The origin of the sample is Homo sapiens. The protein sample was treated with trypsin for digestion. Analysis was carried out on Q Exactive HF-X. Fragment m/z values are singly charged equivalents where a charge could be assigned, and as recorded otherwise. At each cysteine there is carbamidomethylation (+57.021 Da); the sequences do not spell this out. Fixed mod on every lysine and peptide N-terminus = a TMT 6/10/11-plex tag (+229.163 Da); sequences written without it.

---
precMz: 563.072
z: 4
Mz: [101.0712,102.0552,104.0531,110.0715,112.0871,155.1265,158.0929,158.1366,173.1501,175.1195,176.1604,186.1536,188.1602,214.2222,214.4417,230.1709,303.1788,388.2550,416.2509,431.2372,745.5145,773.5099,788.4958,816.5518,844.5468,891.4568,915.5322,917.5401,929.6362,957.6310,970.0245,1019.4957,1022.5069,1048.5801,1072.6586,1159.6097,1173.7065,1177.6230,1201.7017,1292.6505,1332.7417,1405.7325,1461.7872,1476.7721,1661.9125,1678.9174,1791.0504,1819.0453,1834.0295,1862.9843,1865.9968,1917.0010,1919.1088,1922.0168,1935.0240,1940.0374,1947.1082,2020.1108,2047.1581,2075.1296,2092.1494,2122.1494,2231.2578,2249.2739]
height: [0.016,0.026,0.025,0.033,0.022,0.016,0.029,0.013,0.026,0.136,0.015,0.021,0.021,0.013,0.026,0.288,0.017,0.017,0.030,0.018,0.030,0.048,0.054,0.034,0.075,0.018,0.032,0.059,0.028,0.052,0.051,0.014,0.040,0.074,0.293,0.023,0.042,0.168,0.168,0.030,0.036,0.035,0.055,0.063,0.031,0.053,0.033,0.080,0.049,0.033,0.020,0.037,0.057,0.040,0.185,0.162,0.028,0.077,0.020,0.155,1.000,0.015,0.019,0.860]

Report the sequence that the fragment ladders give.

The precursor's neutral mass is 2248.259 Da, given m/z 563.072 and charge 4+.

y ladder (C-terminus first), start = water + proton (19.018):
y1 175.1195: +156.1017 = R
y2 303.1788: +128.0593 = Q
y3 431.2372: +128.0584 = Q
y4 788.4958: +357.2586 = K(+229.16)
y5 917.5401: +129.0443 = E
y6 1048.5801: +131.0400 = M
y7 1177.6230: +129.0429 = E
y8 1292.6505: +115.0275 = D
y9 1405.7325: +113.0820 = L/I
y10 1476.7721: +71.0396 = A
y11 1834.0295: +357.2574 = K(+229.16)
From the end of the y ladder to the whole peptide (MH+): 415.24 = W with the terminal +229.16

b ladder from the N-terminus, baseline proton = 1.007:
b1 416.2509: +415.2436 = W with the terminal +229.16
b2 773.5099: +357.2590 = K(+229.16)
b3 844.5468: +71.0369 = A
b4 957.6310: +113.0842 = L/I
b5 1072.6586: +115.0276 = D
b6 1201.7017: +129.0431 = E
b7 1332.7417: +131.0400 = M
b8 1461.7872: +129.0455 = E
b9 1819.0453: +357.2581 = K(+229.16)
b10 1947.1082: +128.0629 = Q
Remaining mass between the last b ion and MH+ - H2O: 284.15 = a gap (could be Q + R, in either order)

The matched peptide reads WKALDEMEKQQR and has a calculated mass of 2248.261 Da. Telling L from I takes more than these masses.

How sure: confident
Peak assignments:
175.12 → y(1)
303.18 → y(2)
431.24 → y(3)
788.50 → y(4)
917.54 → y(5)
1048.58 → y(6)
1177.62 → y(7)
1292.65 → y(8)
1405.73 → y(9)
1476.77 → y(10)
1834.03 → y(11)
416.25 → b(1)
773.51 → b(2)
844.55 → b(3)
957.63 → b(4)
1072.66 → b(5)
1201.70 → b(6)
1332.74 → b(7)
1461.79 → b(8)
1819.05 → b(9)
1947.11 → b(10)
158.09 → y(1)-NH3
1159.61 → y(7)-H2O
388.26 → a(1)
745.51 → a(2)
816.55 → a(3)
929.64 → a(4)
1173.71 → a(6)
1791.05 → a(9)
1919.11 → a(10)
2249.27 → precursor
101.07 → immonium Q
102.06 → immonium E
104.05 → immonium M
112.09 → immonium R-NH3
230.17 → intact tag